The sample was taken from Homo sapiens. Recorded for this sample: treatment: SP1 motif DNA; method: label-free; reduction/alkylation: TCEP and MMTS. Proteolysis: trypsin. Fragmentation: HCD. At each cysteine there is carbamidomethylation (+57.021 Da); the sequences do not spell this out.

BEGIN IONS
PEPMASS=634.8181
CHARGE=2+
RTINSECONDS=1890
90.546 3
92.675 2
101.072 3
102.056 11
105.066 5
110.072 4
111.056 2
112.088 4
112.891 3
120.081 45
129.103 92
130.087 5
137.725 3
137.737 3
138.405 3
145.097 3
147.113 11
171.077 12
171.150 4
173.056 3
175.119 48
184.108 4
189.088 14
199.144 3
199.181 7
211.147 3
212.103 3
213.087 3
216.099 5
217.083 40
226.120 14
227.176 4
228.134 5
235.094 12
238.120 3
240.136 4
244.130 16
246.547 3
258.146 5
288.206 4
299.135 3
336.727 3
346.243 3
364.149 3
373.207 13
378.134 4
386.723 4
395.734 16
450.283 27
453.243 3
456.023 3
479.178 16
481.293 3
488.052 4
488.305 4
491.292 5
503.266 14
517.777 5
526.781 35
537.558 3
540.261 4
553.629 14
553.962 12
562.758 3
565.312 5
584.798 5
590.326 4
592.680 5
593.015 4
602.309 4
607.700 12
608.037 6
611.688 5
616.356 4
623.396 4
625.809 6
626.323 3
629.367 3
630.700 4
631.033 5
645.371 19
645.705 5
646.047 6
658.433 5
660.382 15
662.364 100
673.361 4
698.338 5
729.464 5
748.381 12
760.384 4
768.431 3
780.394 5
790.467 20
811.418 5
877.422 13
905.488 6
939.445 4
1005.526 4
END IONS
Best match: TDFDKPDFKR
Confidence: confident, 99%
Modifications: none | Precursor error: +1.5 ppm | Explained intensity: 44% | Cleavages seen: 7 of 9 | Source protein: S1 RNA-binding domain-containing protein 1 (SRBD1, Q8N5C6) | Position in protein: 899-908 | Precursor neutral mass: 1267.622 Da | Stretches of unproven order: T1-D2, F8-K9
Peak assignments:
112.088: immonium R-17
120.081: immonium F
175.119: y1
189.088: a2
213.087: internal-PD
217.083: b2
244.130: internal-DK
364.149: b3
395.734: y6^2
450.283: y3
453.243: y7^2
479.178: b4
517.777: y8-18^2
526.781: y8^2
565.312: y4
625.809: p-18^2
662.364: y5
790.467: y6
905.488: y7